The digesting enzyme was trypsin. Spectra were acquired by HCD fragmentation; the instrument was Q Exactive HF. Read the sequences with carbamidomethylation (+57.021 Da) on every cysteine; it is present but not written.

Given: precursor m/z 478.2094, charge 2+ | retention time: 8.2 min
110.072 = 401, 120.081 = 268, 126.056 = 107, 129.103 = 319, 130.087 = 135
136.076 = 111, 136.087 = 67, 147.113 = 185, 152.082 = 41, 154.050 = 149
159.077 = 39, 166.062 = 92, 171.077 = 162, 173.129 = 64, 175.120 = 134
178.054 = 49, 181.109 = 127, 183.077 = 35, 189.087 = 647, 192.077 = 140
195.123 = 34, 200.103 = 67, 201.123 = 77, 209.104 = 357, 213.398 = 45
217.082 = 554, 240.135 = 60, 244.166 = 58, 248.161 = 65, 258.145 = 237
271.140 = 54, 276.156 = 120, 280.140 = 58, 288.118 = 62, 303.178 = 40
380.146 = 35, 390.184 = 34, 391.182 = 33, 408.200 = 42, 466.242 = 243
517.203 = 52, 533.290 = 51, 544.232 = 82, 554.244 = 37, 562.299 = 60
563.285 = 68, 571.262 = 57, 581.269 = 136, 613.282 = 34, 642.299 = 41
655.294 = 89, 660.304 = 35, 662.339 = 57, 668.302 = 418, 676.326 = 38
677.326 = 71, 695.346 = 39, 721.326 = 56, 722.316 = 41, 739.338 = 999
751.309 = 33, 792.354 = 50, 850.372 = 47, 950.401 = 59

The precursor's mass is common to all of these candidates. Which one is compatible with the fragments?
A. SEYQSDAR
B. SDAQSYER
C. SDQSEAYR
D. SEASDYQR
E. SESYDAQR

Option D. The number of matched b and y ions is 4 for A, 1 for B, 1 for C, 8 for D and 4 for E.

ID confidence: 0.99
Marked peaks:
136.08  immonium Y
159.08  int. AS
175.12  y1
189.09  a2
217.08  b2
288.12  b3
303.18  y2
466.24  y3
581.27  y4
668.30  y5
721.33  y6-H2O
722.32  y6-NH3
739.34  y6
850.37  y7-H2O
Likely co-fragmented peptide: AHAQAYHTYDEK (3+), giving y1 147.11, b2 209.10, y2 276.16, b3 280.14, y3 391.18, b4 408.20, y4 554.24, b6 642.30, y5 655.29, y6 792.35